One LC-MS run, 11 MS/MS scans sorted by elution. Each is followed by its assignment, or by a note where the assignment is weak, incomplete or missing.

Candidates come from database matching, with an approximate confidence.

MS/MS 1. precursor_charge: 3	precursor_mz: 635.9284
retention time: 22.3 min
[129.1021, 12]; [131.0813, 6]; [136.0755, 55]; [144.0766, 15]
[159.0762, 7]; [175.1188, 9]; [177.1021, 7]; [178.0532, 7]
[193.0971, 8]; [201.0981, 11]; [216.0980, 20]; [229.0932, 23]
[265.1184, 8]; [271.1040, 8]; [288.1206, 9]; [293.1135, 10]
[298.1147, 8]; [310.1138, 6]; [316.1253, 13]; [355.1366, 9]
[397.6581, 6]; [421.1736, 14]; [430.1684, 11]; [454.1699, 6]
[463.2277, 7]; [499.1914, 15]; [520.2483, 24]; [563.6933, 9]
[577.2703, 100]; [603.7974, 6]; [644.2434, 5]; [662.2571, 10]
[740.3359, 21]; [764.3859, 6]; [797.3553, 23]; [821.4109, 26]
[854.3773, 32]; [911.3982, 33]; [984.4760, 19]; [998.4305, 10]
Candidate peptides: {"GGSGGGYGSGGGSRGGSGGGYGSGG": "tentative"}
Annotation:
[129.1021, 12] ?; [131.0813, 6] ?; [136.0755, 55] immonium Y; [144.0766, 15] ?
[159.0762, 7] ?; [175.1188, 9] ?; [177.1021, 7] ?; [178.0532, 7] ?
[193.0971, 8] ?; [201.0981, 11] ?; [216.0980, 20] ?; [229.0932, 23] ?
[265.1184, 8] ?; [271.1040, 8] ?; [288.1206, 9] ?; [293.1135, 10] ?
[298.1147, 8] b5-H2O; [310.1138, 6] ?; [316.1253, 13] b5; [355.1366, 9] b6-H2O
[397.6581, 6] ?; [421.1736, 14] ?; [430.1684, 11] ?; [454.1699, 6] ?
[463.2277, 7] ?; [499.1914, 15] ?; [520.2483, 24] ?; [563.6933, 9] ?
[577.2703, 100] ?; [603.7974, 6] ?; [644.2434, 5] ?; [662.2571, 10] b9-H2O
[740.3359, 21] ?; [764.3859, 6] ?; [797.3553, 23] ?; [821.4109, 26] ?
[854.3773, 32] ?; [911.3982, 33] ?; [984.4760, 19] ?; [998.4305, 10] ?

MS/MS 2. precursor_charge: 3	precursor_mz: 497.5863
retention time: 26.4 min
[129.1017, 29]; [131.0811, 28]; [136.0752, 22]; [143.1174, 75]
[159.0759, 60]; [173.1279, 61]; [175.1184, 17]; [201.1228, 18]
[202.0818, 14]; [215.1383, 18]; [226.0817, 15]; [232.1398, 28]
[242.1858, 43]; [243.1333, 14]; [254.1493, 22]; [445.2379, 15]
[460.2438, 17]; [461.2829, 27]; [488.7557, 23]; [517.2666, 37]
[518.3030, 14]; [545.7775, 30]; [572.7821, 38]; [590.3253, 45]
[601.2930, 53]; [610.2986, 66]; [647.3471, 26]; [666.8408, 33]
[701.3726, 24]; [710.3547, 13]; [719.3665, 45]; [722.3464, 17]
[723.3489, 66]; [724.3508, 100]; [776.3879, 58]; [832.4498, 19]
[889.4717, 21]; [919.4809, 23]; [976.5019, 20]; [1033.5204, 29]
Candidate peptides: {"ASLE[Carbamidomethyl]NSLEETKGR": "doubtful", "ASLENSLE[Carbamidomethyl]ETKGR": "doubtful", "ASLENSLEE[Carbamidomethyl]TKGR": "doubtful", "ASLENSLEETK[Carbamidomethyl]GR": "doubtful"}
Annotation (top candidate):
[129.1017, 29] ?; [131.0811, 28] a2; [136.0752, 22] ?; [143.1174, 75] ?
[159.0759, 60] b2; [173.1279, 61] internal-SL-CO; [175.1184, 17] y1; [201.1228, 18] internal-SL
[202.0818, 14] internal-NS; [215.1383, 18] internal-LE-CO; [226.0817, 15] ?; [232.1398, 28] y2
[242.1858, 43] ?; [243.1333, 14] internal-LE; [254.1493, 22] b3-H2O; [445.2379, 15] ?
[460.2438, 17] y8^2+; [461.2829, 27] y4; [488.7557, 23] ?; [517.2666, 37] y9^2+
[518.3030, 14] ?; [545.7775, 30] ?; [572.7821, 38] ?; [590.3253, 45] y5
[601.2930, 53] y10-H2O^2+; [610.2986, 66] y10^2+; [647.3471, 26] ?; [666.8408, 33] y11^2+
[701.3726, 24] ?; [710.3547, 13] y12^2+; [719.3665, 45] y6; [722.3464, 17] ?
[723.3489, 66] ?; [724.3508, 100] ?; [776.3879, 58] ?; [832.4498, 19] y7
[889.4717, 21] ?; [919.4809, 23] y8; [976.5019, 20] ?; [1033.5204, 29] y9

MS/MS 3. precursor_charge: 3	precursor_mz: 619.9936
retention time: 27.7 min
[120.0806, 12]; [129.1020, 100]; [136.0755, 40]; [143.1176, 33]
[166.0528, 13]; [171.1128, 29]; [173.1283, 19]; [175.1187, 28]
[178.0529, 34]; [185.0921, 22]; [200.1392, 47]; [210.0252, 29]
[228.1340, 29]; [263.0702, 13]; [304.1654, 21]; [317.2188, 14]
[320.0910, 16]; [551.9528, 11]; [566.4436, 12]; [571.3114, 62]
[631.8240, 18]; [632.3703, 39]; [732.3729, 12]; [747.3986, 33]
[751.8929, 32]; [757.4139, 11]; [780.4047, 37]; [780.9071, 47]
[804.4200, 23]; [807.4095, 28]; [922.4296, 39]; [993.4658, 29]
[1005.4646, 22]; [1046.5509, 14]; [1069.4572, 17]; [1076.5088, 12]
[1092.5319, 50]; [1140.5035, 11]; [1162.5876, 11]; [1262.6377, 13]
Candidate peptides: {"VAQPSITDNKD[Carbamidomethyl]GTVTVR": "doubtful", "VAQPSITDNK[Carbamidomethyl]DGTVTVR": "doubtful"}
Annotation (top candidate):
[120.0806, 12] ?; [129.1020, 100] ?; [136.0755, 40] ?; [143.1176, 33] a2
[166.0528, 13] ?; [171.1128, 29] b2; [173.1283, 19] ?; [175.1187, 28] y1
[178.0529, 34] ?; [185.0921, 22] ?; [200.1392, 47] ?; [210.0252, 29] ?
[228.1340, 29] ?; [263.0702, 13] ?; [304.1654, 21] ?; [317.2188, 14] ?
[320.0910, 16] ?; [551.9528, 11] ?; [566.4436, 12] ?; [571.3114, 62] ?
[631.8240, 18] y11^2+; [632.3703, 39] y6; [732.3729, 12] ?; [747.3986, 33] ?
[751.8929, 32] ?; [757.4139, 11] ?; [780.4047, 37] y14^2+; [780.9071, 47] y14^2+ iso1
[804.4200, 23] y7; [807.4095, 28] ?; [922.4296, 39] ?; [993.4658, 29] ?
[1005.4646, 22] ?; [1046.5509, 14] y9; [1069.4572, 17] ?; [1076.5088, 12] ?
[1092.5319, 50] ?; [1140.5035, 11] ?; [1162.5876, 11] ?; [1262.6377, 13] y11

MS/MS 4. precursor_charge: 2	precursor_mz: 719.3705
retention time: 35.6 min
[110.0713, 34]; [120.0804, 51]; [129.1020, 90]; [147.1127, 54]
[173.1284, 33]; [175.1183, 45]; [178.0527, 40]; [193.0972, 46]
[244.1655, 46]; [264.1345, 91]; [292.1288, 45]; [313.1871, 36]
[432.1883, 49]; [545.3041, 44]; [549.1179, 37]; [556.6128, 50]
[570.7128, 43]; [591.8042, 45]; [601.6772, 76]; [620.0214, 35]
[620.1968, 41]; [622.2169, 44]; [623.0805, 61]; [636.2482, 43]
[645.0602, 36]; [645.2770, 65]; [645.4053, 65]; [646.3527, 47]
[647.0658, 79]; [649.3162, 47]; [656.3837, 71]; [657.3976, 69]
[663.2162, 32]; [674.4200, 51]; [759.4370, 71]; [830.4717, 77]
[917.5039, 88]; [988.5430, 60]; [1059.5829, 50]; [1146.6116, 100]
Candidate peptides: {"[Carbamidomethyl]-SFSAASAITPSVSR": "tentative"}
Annotation:
[110.0713, 34] ?; [120.0804, 51] immonium F; [129.1020, 90] ?; [147.1127, 54] ?
[173.1284, 33] ?; [175.1183, 45] y1; [178.0527, 40] ?; [193.0972, 46] ?
[244.1655, 46] ?; [264.1345, 91] a2; [292.1288, 45] b2; [313.1871, 36] ?
[432.1883, 49] b4-H2O; [545.3041, 44] y5; [549.1179, 37] ?; [556.6128, 50] ?
[570.7128, 43] ?; [591.8042, 45] ?; [601.6772, 76] ?; [620.0214, 35] ?
[620.1968, 41] ?; [622.2169, 44] ?; [623.0805, 61] ?; [636.2482, 43] ?
[645.0602, 36] ?; [645.2770, 65] ?; [645.4053, 65] ?; [646.3527, 47] y6
[647.0658, 79] ?; [649.3162, 47] ?; [656.3837, 71] ?; [657.3976, 69] ?
[663.2162, 32] ?; [674.4200, 51] ?; [759.4370, 71] y7; [830.4717, 77] y8
[917.5039, 88] y9; [988.5430, 60] y10; [1059.5829, 50] y11; [1146.6116, 100] y12

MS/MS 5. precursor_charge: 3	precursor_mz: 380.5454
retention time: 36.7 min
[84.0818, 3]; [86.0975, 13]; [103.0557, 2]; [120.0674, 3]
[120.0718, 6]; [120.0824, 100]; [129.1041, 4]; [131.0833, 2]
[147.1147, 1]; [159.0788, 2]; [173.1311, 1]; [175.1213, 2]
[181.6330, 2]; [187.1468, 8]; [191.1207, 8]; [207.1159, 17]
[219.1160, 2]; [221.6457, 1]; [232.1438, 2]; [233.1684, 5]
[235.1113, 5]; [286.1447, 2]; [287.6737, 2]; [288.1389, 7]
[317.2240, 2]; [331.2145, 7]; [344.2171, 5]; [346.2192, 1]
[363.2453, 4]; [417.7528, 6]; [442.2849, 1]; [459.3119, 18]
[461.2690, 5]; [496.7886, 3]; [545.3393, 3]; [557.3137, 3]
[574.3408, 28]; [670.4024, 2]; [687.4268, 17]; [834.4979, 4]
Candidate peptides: {"FASFIDK[Carbamidomethyl]VR": "doubtful"}
Annotation:
[84.0818, 3] ?; [86.0975, 13] immonium L/I; [103.0557, 2] ?; [120.0674, 3] ?
[120.0718, 6] ?; [120.0824, 100] immonium F; [129.1041, 4] ?; [131.0833, 2] internal-AS-CO
[147.1147, 1] ?; [159.0788, 2] internal-AS; [173.1311, 1] ?; [175.1213, 2] y1
[181.6330, 2] ?; [187.1468, 8] ?; [191.1207, 8] a2; [207.1159, 17] internal-SF-CO
[219.1160, 2] b2; [221.6457, 1] y3-NH3^2+; [232.1438, 2] ?; [233.1684, 5] ?
[235.1113, 5] internal-SF; [286.1447, 2] ?; [287.6737, 2] y4^2+; [288.1389, 7] b3-H2O
[317.2240, 2] ?; [331.2145, 7] ?; [344.2171, 5] y5^2+; [346.2192, 1] ?
[363.2453, 4] ?; [417.7528, 6] y6^2+; [442.2849, 1] y3-NH3; [459.3119, 18] y3
[461.2690, 5] y7^2+; [496.7886, 3] y8^2+; [545.3393, 3] ?; [557.3137, 3] y4-NH3
[574.3408, 28] y4; [670.4024, 2] y5-NH3; [687.4268, 17] y5; [834.4979, 4] y6

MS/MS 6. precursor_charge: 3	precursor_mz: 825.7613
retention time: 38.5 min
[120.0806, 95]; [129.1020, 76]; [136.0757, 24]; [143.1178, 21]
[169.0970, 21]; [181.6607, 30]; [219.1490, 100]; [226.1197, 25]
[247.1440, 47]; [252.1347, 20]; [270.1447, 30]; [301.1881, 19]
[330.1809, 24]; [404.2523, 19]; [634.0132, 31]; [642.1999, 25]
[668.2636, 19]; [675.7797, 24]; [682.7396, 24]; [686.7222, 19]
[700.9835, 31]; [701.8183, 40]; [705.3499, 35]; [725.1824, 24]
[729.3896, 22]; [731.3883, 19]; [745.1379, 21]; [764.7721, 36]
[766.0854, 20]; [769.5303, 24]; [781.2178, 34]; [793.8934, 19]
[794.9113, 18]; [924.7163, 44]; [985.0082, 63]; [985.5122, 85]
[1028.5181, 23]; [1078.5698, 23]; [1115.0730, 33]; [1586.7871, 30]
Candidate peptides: {"VFTASPATISSTSFSEDTLKKEK isolated at M+1": "tentative"}
Annotation:
[120.0806, 95] immonium F; [129.1020, 76] y1-H2O; [136.0757, 24] ?; [143.1178, 21] ?
[169.0970, 21] ?; [181.6607, 30] ?; [219.1490, 100] a2; [226.1197, 25] ?
[247.1440, 47] b2; [252.1347, 20] internal-PAT-H2O; [270.1447, 30] internal-PAT; [301.1881, 19] ?
[330.1809, 24] b3-H2O; [404.2523, 19] y3; [634.0132, 31] ?; [642.1999, 25] ?
[668.2636, 19] ?; [675.7797, 24] ?; [682.7396, 24] ?; [686.7222, 19] ?
[700.9835, 31] ?; [701.8183, 40] ?; [705.3499, 35] ?; [725.1824, 24] ?
[729.3896, 22] ?; [731.3883, 19] ?; [745.1379, 21] ?; [764.7721, 36] ?
[766.0854, 20] ?; [769.5303, 24] ?; [781.2178, 34] ?; [793.8934, 19] y14^2+
[794.9113, 18] ?; [924.7163, 44] ?; [985.0082, 63] y18^2+; [985.5122, 85] y18^2+ iso1
[1028.5181, 23] y19^2+; [1078.5698, 23] ?; [1115.0730, 33] ?; [1586.7871, 30] y14

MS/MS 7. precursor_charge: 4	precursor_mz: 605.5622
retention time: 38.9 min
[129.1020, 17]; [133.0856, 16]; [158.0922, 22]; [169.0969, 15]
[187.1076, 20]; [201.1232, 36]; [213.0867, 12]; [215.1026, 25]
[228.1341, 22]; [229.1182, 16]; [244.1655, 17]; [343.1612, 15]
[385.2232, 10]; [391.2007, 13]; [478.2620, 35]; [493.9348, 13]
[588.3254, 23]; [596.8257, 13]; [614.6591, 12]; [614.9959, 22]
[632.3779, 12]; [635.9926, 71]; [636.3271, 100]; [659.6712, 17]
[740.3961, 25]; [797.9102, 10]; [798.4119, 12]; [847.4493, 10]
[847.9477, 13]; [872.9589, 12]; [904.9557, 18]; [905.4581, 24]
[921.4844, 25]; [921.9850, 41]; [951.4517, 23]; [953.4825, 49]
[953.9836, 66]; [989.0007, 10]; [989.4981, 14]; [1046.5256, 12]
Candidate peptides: {"VDINAPDVDVRGPDWHLKM[Oxidation]PK isolated at M+1": "confident"}
Matched intensity: 74% | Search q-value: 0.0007 | Stretches of unproven order: V1-D2, I3-N4, V10-D14, L17-K18, P20-K21
Annotation:
[129.1020, 17] y1-H2O; [133.0856, 16] ?; [158.0922, 22] ?; [169.0969, 15] ?
[187.1076, 20] a2; [201.1232, 36] ?; [213.0867, 12] ?; [215.1026, 25] b2
[228.1341, 22] ?; [229.1182, 16] ?; [244.1655, 17] y2; [343.1612, 15] internal-DIN
[385.2232, 10] y6^2+; [391.2007, 13] y3; [478.2620, 35] y7^2+; [493.9348, 13] y12^3+
[588.3254, 23] ?; [596.8257, 13] ?; [614.6591, 12] ?; [614.9959, 22] ?
[632.3779, 12] y5; [635.9926, 71] y16^3+; [636.3271, 100] y16^3+ iso1; [659.6712, 17] y17^3+
[740.3961, 25] y12^2+; [797.9102, 10] y13^2+; [798.4119, 12] y13^2+ iso1; [847.4493, 10] y14^2+
[847.9477, 13] y14^2+ iso1; [872.9589, 12] y15-CH4SO^2+; [904.9557, 18] y15^2+; [905.4581, 24] y15^2+ iso1
[921.4844, 25] y16-CH4SO^2+; [921.9850, 41] y16-CH4SO^2+ iso1; [951.4517, 23] ?; [953.4825, 49] y16^2+
[953.9836, 66] y16^2+ iso1; [989.0007, 10] y17^2+; [989.4981, 14] y17^2+ iso1; [1046.5256, 12] ?

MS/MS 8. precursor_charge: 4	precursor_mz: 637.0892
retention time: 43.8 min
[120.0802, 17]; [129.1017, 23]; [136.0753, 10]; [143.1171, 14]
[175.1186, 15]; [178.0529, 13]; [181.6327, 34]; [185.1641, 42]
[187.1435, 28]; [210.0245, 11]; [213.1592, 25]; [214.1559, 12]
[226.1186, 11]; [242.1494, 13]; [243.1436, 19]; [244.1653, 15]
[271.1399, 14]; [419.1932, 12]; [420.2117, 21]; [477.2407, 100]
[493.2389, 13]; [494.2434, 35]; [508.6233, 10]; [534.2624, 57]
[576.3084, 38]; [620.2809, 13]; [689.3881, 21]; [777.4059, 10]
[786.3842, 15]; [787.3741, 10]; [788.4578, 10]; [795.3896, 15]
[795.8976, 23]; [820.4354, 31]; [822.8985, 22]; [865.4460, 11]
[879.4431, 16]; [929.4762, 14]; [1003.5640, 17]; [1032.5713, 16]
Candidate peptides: no reliable match

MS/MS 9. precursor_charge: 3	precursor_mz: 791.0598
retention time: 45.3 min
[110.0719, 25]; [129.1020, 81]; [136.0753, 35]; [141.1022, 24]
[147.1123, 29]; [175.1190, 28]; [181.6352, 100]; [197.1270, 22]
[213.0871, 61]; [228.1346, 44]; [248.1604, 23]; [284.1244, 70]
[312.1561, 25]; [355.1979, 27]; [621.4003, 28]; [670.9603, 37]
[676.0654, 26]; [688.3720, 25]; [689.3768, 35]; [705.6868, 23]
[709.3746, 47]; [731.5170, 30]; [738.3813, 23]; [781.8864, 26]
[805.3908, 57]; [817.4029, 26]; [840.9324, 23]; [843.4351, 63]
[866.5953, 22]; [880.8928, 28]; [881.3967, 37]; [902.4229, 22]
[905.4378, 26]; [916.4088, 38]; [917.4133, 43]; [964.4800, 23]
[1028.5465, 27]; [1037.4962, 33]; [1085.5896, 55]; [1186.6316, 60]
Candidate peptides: {"APDVQLNAPDVDVH[Carbamidomethyl]GPEWNLK": "doubtful", "APDVQLNAPDVD[Carbamidomethyl]VHGPEWNLK": "doubtful", "APDVQLNAPD[Carbamidomethyl]VDVHGPEWNLK": "doubtful"}
Annotation (top candidate):
[110.0719, 25] immonium H; [129.1020, 81] y1-H2O; [136.0753, 35] ?; [141.1022, 24] a2
[147.1123, 29] y1; [175.1190, 28] ?; [181.6352, 100] ?; [197.1270, 22] ?
[213.0871, 61] ?; [228.1346, 44] ?; [248.1604, 23] ?; [284.1244, 70] b3
[312.1561, 25] internal-PDV; [355.1979, 27] ?; [621.4003, 28] ?; [670.9603, 37] ?
[676.0654, 26] ?; [688.3720, 25] ?; [689.3768, 35] ?; [705.6868, 23] ?
[709.3746, 47] ?; [731.5170, 30] ?; [738.3813, 23] b7; [781.8864, 26] y13^2+
[805.3908, 57] ?; [817.4029, 26] y14^2+; [840.9324, 23] ?; [843.4351, 63] y7
[866.5953, 22] ?; [880.8928, 28] ?; [881.3967, 37] ?; [902.4229, 22] ?
[905.4378, 26] ?; [916.4088, 38] ?; [917.4133, 43] ?; [964.4800, 23] ?
[1028.5465, 27] ?; [1037.4962, 33] ?; [1085.5896, 55] ?; [1186.6316, 60] ?

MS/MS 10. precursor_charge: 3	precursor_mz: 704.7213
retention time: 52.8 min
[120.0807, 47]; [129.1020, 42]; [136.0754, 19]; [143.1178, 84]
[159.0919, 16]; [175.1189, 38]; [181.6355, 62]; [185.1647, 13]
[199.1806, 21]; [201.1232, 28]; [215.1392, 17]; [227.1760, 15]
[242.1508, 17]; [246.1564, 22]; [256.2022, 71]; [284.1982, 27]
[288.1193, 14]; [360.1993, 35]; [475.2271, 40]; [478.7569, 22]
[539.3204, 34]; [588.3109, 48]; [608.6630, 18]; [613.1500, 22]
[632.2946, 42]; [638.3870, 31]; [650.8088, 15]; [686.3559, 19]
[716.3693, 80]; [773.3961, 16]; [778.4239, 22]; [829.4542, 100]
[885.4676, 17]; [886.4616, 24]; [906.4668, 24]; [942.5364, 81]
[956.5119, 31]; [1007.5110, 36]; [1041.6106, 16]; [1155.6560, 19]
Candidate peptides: {"AKLDQLEGALQQAKEELAR isolated at M+1": "doubtful"}
Annotation:
[120.0807, 47] ?; [129.1020, 42] ?; [136.0754, 19] ?; [143.1178, 84] ?
[159.0919, 16] ?; [175.1189, 38] y1; [181.6355, 62] ?; [185.1647, 13] ?
[199.1806, 21] ?; [201.1232, 28] ?; [215.1392, 17] ?; [227.1760, 15] ?
[242.1508, 17] ?; [246.1564, 22] y2; [256.2022, 71] ?; [284.1982, 27] ?
[288.1193, 14] ?; [360.1993, 35] ?; [475.2271, 40] ?; [478.7569, 22] ?
[539.3204, 34] ?; [588.3109, 48] ?; [608.6630, 18] ?; [613.1500, 22] ?
[632.2946, 42] ?; [638.3870, 31] ?; [650.8088, 15] ?; [686.3559, 19] ?
[716.3693, 80] ?; [773.3961, 16] ?; [778.4239, 22] y14^2+; [829.4542, 100] ?
[885.4676, 17] ?; [886.4616, 24] ?; [906.4668, 24] ?; [942.5364, 81] ?
[956.5119, 31] y17^2+; [1007.5110, 36] ?; [1041.6106, 16] ?; [1155.6560, 19] ?

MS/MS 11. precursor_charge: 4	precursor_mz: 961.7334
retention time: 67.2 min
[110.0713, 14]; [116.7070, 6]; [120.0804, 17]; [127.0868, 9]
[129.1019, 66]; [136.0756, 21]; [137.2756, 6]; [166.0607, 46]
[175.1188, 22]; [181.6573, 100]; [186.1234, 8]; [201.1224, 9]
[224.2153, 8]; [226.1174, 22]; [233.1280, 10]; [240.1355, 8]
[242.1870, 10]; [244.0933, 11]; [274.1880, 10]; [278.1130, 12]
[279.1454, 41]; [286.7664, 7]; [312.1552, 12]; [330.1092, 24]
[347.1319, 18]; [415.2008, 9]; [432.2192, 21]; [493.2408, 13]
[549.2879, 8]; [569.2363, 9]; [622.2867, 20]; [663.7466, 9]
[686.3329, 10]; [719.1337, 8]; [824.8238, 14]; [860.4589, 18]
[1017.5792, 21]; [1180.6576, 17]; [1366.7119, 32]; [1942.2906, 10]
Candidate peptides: {"[Formyl]-HLVDEPQNLIKQNC[Carbamidomethyl]DQFEKLGEYGFQNALIVR": "tentative"}
Annotation:
[110.0713, 14] immonium H; [116.7070, 6] ?; [120.0804, 17] immonium F; [127.0868, 9] ?
[129.1019, 66] ?; [136.0756, 21] immonium Y; [137.2756, 6] ?; [166.0607, 46] b1
[175.1188, 22] y1; [181.6573, 100] ?; [186.1234, 8] ?; [201.1224, 9] ?
[224.2153, 8] ?; [226.1174, 22] internal-PQ; [233.1280, 10] ?; [240.1355, 8] ?
[242.1870, 10] internal-IK; [244.0933, 11] internal-DQ; [274.1880, 10] y2; [278.1130, 12] ?
[279.1454, 41] b2; [286.7664, 7] ?; [312.1552, 12] ?; [330.1092, 24] ?
[347.1319, 18] ?; [415.2008, 9] b7-H2O^2+; [432.2192, 21] ?; [493.2408, 13] b4
[549.2879, 8] ?; [569.2363, 9] ?; [622.2867, 20] b5; [663.7466, 9] ?
[686.3329, 10] ?; [719.1337, 8] ?; [824.8238, 14] ?; [860.4589, 18] y15-NH3^2+
[1017.5792, 21] y9; [1180.6576, 17] y10; [1366.7119, 32] y12; [1942.2906, 10] ?

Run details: Sample source (organism): Mus musculus. Experimental condition: material: keratinocytes; genotype: Cre-inducible TurboID-MAP3K1 transgenic. Digestion protease: trypsin. Fragment spectra were generated by HCD and measured on Orbitrap Eclipse.